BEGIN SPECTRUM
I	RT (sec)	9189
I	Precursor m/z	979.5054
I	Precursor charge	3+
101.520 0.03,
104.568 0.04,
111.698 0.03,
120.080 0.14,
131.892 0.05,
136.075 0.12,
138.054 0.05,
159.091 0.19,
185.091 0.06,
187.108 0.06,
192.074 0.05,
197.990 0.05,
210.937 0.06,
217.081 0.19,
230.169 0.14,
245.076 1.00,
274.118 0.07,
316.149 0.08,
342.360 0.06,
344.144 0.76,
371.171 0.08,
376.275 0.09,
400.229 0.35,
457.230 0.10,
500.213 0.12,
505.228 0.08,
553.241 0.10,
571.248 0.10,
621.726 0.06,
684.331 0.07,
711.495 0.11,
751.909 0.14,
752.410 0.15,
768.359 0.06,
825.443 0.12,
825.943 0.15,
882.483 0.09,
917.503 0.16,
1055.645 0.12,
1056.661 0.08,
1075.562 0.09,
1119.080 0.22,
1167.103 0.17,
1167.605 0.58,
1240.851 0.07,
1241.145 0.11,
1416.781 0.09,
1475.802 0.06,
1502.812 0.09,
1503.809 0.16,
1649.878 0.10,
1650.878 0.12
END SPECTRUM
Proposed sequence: DEVLFPSWEALFSGSSEGQLK[TMT6plex]PGAR
Certainty: 90%
Modified residues: a TMT 6/10/11-plex tag on K21
Chemical formula: C130[13C]4H203N32[15N]O41
Calculated monoisotopic mass: 2935.4919 Da
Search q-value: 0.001
From protein: Thrombospondin-like N-terminal domain-containing protein (COL18A1, A0ABI7ZPG2)
Position in protein: 1383-1407
Protein's organism: Felis catus
Stretches of unproven order: D1-E2, P6-E9, A10-L11, S13-E17, G18-K21, P22-R25
Annotated peaks: 120.080 imm. F, 159.091 imm. W, 185.091 internal-PS, 217.081 a2, 230.169 intact tag, 245.076 b2, 274.118 internal-SW, 316.149 a3, 344.144 b3, 371.171 internal-PSW, 400.229 y4, 457.230 b4, 500.213 internal-PSWE, 571.248 internal-PSWEA, 684.331 internal-PSWEAL, 751.909 y13++, 752.410 y13++ iso1, 825.443 y14++, 825.943 y14++ iso1, 917.503 y16++, 1055.645 y8, 1167.103 y20++, 1502.812 y13, 1503.809 y13 iso1, 1649.878 y14, 1650.878 y14 iso1

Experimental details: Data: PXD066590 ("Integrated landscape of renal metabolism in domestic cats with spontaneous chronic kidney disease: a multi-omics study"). The biological source of the sample is Felis catus. Sample details: material: kidney cortex. Cleavage enzyme: trypsin. Data were collected on Orbitrap Fusion Lumos.